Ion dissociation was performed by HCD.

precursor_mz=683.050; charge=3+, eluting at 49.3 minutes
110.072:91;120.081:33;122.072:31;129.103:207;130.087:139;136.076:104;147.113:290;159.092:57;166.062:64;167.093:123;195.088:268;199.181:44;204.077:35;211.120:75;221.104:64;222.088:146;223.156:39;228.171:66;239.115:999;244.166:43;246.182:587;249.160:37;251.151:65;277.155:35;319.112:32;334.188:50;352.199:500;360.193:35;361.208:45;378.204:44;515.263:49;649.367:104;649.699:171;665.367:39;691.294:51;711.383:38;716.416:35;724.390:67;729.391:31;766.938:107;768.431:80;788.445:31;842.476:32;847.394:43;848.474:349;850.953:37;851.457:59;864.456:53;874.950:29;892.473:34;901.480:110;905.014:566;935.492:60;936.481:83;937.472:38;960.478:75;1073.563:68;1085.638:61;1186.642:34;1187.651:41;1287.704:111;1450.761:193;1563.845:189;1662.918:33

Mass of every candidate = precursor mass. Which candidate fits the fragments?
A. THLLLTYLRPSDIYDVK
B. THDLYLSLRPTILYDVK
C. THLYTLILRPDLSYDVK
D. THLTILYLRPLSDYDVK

THLYTLILRPDLSYDVK, candidate C.

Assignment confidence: confident
Explained peaks:
* 110.072 = imm. H
* 129.103 = y1-H2O
* 130.087 = y1-NH3
* 136.076 = imm. Y
* 147.113 = y1
* 211.120 = a2
* 221.104 = b2-H2O
* 223.156 = internal-HL-CO
* 228.171 = y2-H2O
* 239.115 = b2
* 246.182 = y2
* 249.160 = internal-LY-CO
* 251.151 = internal-HL
* 277.155 = internal-LY
* 334.188 = b3-H2O
* 352.199 = b3
* 360.193 = internal-LYT-H2O
* 361.208 = y3
* 378.204 = internal-LYT
* 515.263 = b4
* 649.367 = y16+++
* 649.699 = y16+++ 13C
* 691.294 = internal-PDLSYD
* 711.383 = b6-H2O
* 716.416 = y12++
* 724.390 = y6
* 729.391 = b6
* 766.938 = y13++
* 842.476 = b7
* 848.474 = y14++
* 892.473 = b15-H2O++
* 901.480 = b15++
* 905.014 = y15++
* 1187.651 = y10-H2O